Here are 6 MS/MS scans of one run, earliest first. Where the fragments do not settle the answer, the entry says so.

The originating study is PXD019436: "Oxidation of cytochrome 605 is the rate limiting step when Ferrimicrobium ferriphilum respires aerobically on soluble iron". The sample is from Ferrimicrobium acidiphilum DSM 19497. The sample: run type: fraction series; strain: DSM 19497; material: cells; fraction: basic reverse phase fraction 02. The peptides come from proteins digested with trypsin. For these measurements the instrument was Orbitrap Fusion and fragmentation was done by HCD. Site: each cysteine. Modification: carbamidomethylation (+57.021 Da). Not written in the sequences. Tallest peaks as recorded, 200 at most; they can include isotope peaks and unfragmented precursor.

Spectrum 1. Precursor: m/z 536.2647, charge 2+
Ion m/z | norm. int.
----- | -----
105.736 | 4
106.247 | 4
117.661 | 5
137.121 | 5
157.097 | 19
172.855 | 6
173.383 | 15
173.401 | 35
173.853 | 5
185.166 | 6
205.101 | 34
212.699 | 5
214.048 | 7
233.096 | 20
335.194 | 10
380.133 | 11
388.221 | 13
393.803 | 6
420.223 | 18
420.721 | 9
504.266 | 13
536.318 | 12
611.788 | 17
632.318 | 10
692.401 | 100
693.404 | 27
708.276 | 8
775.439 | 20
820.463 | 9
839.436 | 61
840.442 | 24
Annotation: a(2) = 205.10, b(2) = 233.10, y(3) = 335.19, b(3) = 380.13, y(7)-CH4SO++ = 388.22, y(7)++ = 420.22, y(7)++ isotope = 420.72, precursor-CH4SO++ = 504.27, y(6) = 692.40, y(6) isotope = 693.40, y(7)-CH4SO = 775.44, y(7) = 839.44, y(7) isotope = 840.44
Assignment: TMM(ox)PFLSTK (90%)
Elemental formula: C47H78N10O14S2
Error: +0.8 ppm
Bond coverage: 3 of 8

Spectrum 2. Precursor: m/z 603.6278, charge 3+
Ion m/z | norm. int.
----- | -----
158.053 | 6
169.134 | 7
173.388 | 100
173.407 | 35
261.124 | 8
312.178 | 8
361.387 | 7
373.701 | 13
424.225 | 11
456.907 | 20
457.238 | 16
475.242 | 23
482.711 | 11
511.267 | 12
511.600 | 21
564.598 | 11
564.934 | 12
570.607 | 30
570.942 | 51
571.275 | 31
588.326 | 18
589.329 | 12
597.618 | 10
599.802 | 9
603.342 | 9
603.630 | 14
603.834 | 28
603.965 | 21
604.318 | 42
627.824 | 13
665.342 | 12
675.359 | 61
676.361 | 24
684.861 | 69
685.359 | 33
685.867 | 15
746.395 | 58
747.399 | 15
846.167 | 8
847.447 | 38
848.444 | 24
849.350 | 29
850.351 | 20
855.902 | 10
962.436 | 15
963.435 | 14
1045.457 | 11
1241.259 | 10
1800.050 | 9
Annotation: a(2) = 169.13, y(2) = 312.18, y(6)++ = 373.70, y(7)++ = 424.23, y(3) = 475.24, y(15)+++ = 570.61, y(15)+++ isotope = 570.94, y(15)+++ 2nd isotope = 571.28, y(4) = 588.33, y(4) isotope = 589.33, precursor+++ = 603.63, precursor+++ isotope = 603.97, y(5) = 675.36, y(5) isotope = 676.36, y(6) = 746.40, y(6) isotope = 747.40, y(7) = 847.45, y(7) isotope = 848.44, b(8) = 849.35, b(8) isotope = 850.35, b(9) = 962.44, b(9) isotope = 963.44
Assignment: VPM(ox)MSASELTASLYHR (50%); VPMM(ox)SASELTASLYHR (40%)
Too few site-determining ions to place the modification firmly.

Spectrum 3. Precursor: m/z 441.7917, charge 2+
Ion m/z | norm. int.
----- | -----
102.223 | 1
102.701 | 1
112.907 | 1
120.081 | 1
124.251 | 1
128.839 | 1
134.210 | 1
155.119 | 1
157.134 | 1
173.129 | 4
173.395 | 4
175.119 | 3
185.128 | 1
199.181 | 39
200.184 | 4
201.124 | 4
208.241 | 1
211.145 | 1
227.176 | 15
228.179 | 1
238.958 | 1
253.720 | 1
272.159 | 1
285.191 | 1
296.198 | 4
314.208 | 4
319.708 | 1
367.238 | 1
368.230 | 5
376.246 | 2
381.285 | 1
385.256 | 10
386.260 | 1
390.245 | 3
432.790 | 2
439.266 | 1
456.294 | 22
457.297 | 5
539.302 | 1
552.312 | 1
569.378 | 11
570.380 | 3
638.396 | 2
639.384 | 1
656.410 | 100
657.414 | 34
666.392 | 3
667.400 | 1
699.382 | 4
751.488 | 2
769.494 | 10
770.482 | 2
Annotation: internal IA-CO = 157.13, internal LS-CO = 173.13, y(1) = 175.12, internal IA = 185.13, a(2) = 199.18, a(2) isotope = 200.18, internal LS = 201.12, internal PL = 211.15, b(2) = 227.18, b(2) isotope = 228.18, internal SIA = 272.16, y(5)++ = 285.19, b(3)-H2O = 296.20, b(3) = 314.21, y(3)-NH3 = 368.23, y(7)-H2O++ = 376.25, y(3) = 385.26, y(3) isotope = 386.26, precursor-H2O++ = 432.79, y(4)-NH3 = 439.27, y(4) = 456.29, y(4) isotope = 457.30, y(5) = 569.38, y(5) isotope = 570.38, y(6)-H2O = 638.40, y(6)-NH3 = 639.38, y(6) = 656.41, y(6) isotope = 657.41, y(7)-H2O = 751.49, y(7) = 769.49
Assignment: LLSIAPLR (99%)
Elemental formula: C41H75N11O10
Error: -1.1 ppm
Bond coverage: 6 of 7

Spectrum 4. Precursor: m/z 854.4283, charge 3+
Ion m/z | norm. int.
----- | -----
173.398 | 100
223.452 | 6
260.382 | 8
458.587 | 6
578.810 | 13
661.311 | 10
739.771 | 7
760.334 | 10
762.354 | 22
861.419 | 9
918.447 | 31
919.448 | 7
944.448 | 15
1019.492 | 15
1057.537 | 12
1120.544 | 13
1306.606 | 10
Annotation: y(5) = 661.31, b(7) = 760.33, y(6) = 762.35, y(7) = 861.42, y(8) = 918.45, y(8) isotope = 919.45, b(9) = 944.45, y(9) = 1019.49, b(10) = 1057.54, y(10) = 1120.54, y(12) = 1306.61
Assignment: AIDSCNVAILVVDATTGVTGWDQR (90%)
Elemental formula: C109H177N31O38S
Error: +1.5 ppm
Bond coverage: 10 of 23

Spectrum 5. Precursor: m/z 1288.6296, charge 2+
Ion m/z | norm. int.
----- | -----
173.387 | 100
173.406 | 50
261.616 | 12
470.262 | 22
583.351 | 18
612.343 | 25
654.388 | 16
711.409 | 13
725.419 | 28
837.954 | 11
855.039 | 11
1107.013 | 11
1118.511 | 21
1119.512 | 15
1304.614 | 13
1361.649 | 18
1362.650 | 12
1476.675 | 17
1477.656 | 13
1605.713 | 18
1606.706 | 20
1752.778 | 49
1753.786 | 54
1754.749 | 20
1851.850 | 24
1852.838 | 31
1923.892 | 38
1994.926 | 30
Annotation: b(5) = 470.26, b(6) = 583.35, b(7) = 654.39, b(8) = 725.42, y(10) = 1118.51, y(10) isotope = 1119.51, y(12) = 1304.61, y(13) = 1361.65, y(13) isotope = 1362.65, y(14) = 1476.68, y(15) = 1605.71, y(15) isotope = 1606.71, y(16) = 1752.78, y(16) isotope = 1753.79, y(17) = 1851.85, y(17) isotope = 1852.84
Assignment: VIADAIAAVFEDGSVSELFHGDNLS (90%)
Elemental formula: C114H174N28O40
Error: +0.2 ppm
Bond coverage: 10 of 24

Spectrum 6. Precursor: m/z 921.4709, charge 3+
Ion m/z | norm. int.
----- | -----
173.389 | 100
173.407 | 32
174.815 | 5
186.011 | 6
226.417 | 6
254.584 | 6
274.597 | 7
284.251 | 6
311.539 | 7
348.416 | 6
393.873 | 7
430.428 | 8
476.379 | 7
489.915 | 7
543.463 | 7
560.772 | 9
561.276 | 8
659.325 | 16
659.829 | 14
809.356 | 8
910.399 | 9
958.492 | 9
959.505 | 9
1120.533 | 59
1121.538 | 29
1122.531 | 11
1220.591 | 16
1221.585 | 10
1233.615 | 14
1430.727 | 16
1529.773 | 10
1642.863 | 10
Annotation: y(10)++ = 560.77, y(10)++ isotope = 561.28, y(7) = 809.36, y(8) = 910.40, b(9) = 958.49, y(17)++ = 959.51, y(10) = 1120.53, y(10) isotope = 1121.54, b(11) = 1220.59, b(11) isotope = 1221.59, y(11) = 1233.62, b(13) = 1430.73, b(15) = 1642.86
Assignment: YGLDPADLIFDPLVLPITTGMEESR (90%)
Elemental formula: C125H196N28O40S
Error: +0.9 ppm
Bond coverage: 8 of 24